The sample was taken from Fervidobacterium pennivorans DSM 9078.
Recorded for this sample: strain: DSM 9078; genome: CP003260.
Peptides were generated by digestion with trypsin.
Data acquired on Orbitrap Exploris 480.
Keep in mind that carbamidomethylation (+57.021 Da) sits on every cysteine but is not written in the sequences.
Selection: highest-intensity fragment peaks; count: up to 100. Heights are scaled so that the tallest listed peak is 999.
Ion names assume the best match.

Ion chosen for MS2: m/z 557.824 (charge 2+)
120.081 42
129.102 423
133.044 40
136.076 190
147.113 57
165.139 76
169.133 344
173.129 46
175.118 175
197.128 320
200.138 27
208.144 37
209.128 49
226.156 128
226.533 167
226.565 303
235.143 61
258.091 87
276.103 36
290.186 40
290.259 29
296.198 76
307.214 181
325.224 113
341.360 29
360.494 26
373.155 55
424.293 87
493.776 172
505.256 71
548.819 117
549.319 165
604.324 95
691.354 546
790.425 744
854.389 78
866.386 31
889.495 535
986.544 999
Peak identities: 986.54: y9; 790.43: y7; 691.35: y6; 889.50: y8; 169.13: internal PV-CO; 197.13: internal PV; 307.21: b3-H2O; 175.12: y1; 493.78: y9(2+); 226.16: b2; 548.82: p-H2O(2+); 325.22: b3; 604.32: y5; 424.29: b4; 296.20: internal PVV; 505.26: y4; 209.13: b2-NH3; 133.04: immonium C(cam); 208.14: b2-H2O
Best match: KPVVSVCAVR - 0.99
Modifications: only the fixed ones; Elemental formula: C48H87N15O13S; Bonds covered: 7 of 9; Taxon: Fervidobacterium pennivorans; Termini: one end was not made by the enzyme; Stretches of unproven order: C7-V9